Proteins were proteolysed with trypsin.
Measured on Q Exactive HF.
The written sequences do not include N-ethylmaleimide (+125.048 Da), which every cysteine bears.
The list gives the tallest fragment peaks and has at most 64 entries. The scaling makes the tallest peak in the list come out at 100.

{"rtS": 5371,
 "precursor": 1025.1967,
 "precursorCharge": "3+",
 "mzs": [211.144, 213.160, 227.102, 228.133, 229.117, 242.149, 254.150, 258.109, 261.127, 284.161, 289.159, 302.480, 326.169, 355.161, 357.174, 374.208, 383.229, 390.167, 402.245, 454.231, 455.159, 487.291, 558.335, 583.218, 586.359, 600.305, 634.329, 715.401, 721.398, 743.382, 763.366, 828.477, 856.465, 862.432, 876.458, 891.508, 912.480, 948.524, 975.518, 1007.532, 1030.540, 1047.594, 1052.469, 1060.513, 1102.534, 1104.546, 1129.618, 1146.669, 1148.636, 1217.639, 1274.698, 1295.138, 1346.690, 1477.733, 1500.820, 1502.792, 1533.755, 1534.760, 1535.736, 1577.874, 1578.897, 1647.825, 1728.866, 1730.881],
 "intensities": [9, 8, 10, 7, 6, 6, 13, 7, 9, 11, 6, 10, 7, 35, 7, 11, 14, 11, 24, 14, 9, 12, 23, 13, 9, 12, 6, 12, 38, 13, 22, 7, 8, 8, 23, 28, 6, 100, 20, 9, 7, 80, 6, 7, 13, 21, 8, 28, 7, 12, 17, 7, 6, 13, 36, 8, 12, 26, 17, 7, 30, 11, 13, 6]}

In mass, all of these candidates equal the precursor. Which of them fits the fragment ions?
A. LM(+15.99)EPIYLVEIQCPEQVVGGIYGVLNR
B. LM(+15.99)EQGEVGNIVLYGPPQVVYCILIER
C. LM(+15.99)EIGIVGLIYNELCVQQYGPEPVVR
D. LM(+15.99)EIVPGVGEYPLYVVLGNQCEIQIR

A, LM(+15.99)EPIYLVEIQCPEQVVGGIYGVLNR.

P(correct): 0.99
Assignments:
mz,ion
211.144,int(PI)
213.160,int(LV)
227.102,int(EP)
228.133,int(QV)
229.117,int(VE)
242.149,int(IQ)
258.109,int(EQ)
261.127,b2
289.159,y2
326.169,b3-CH4SO
355.161,int(PEQ)
357.174,int(EQV)
374.208,int(PIY)
390.167,b3
402.245,y3
454.231,int(PEQV)
455.159,int(CPE)
487.291,int(PIYL)
558.335,y5
583.218,int(QCPE)
586.359,int(PIYLV)
600.305,b5
715.401,int(PIYLVE)
721.398,y6
763.366,b6
876.458,b7
891.508,y8
948.524,y9
975.518,b8
1047.594,y10
1104.546,b9
1129.618,y11-NH3
1146.669,y11
1217.639,b10
1274.698,y12
1500.820,y14
1728.866,y15